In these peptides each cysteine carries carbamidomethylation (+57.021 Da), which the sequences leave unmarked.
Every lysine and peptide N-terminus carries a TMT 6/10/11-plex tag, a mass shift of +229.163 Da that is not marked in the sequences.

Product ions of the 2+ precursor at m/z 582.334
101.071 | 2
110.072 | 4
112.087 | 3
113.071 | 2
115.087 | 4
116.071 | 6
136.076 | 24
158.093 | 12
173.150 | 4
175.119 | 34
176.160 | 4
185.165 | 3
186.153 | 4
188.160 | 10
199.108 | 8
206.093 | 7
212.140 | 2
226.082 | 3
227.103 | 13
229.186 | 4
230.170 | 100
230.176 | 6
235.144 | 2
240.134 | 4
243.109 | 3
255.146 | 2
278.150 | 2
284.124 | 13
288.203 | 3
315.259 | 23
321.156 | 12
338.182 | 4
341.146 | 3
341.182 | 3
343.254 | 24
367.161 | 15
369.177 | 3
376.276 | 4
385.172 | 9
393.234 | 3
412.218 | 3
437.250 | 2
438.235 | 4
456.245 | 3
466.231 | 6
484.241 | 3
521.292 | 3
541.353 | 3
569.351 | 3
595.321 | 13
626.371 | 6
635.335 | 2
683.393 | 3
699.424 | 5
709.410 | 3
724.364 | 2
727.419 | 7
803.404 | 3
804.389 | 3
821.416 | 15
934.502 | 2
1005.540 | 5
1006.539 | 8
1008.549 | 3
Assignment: LPEGTVYR
Assignment confidence: confident
Not ruled out: none found
Modifications: only the fixed ones; Chemical formula: C50[13C]4H87N12[15N]O15; Calculated monoisotopic mass: 1162.6549 Da; Backbone bonds with an ion: 7 of 7; Protein: Nucleosomal histone kinase 1 (ball, Q7KRY6); Protein's organism: Drosophila melanogaster; Residues the ladder does not order: none
Annotated peaks:
y(1) 175.119
y(2) 338.182
y(3) 437.250
y(5) 595.321
y(6) 724.364
y(7) 821.416
b(1) 343.254
b(3) 569.351
b(4) 626.371
b(5) 727.419
y(1)-NH3 158.093
y(2)-NH3 321.156
y(7)-H2O 803.404
y(7)-NH3 804.389
b(5)-H2O 709.410
a(1) 315.259
a(3) 541.353
a(5) 699.424
int(PEG) 284.124
int(PEGT) 385.172
int(PEGTV) 484.241
imm R-NH3 112.087
imm Y 136.076
cleaved tag 230.170

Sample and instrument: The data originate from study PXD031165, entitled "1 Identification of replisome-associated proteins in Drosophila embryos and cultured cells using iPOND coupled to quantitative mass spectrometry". This one is from Drosophila melanogaster. Recorded for this sample: material: whole embryos; time: 3-5 h after egg laying (post-MZT); extract: iPOND streptavidin pull-down of EdU-labelled nascent chromatin; multiplexed conditions: EdU pulse and thymidine chase replicates. Proteins were cut into peptides with trypsin. The technique used to fragment the peptides was HCD.